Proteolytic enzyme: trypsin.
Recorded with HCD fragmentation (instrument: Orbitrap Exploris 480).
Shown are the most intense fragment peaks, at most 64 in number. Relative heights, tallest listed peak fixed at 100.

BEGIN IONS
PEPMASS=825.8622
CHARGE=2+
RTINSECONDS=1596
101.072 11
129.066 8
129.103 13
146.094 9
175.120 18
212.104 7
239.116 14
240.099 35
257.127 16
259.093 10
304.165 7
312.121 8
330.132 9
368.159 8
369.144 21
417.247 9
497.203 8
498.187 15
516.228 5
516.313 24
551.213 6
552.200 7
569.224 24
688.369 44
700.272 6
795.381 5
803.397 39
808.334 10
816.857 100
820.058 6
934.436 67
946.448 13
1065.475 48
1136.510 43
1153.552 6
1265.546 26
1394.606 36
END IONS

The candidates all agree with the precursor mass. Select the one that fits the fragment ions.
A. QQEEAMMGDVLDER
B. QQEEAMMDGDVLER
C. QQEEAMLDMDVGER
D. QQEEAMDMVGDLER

(B)

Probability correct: 99%
Fragment annotation: a1 (101.072), y1 (175.120), b2-H2O (239.116), b2-NH3 (240.099), b2 (257.127), int(EE) (259.093), y2 (304.165), int(EEA-H2O) (312.121), int(EEA) (330.132), b3-H2O (368.159), b3-NH3 (369.144), y3 (417.247), b4-H2O (497.203), b4-NH3 (498.187), y4 (516.313), b5-NH3 (569.224), y6 (688.369), b6-NH3 (700.272), y7 (803.397), p-H2O(2+) (816.857), y8 (934.436), y9 (1065.475), y10 (1136.510), y11 (1265.546), y12 (1394.606)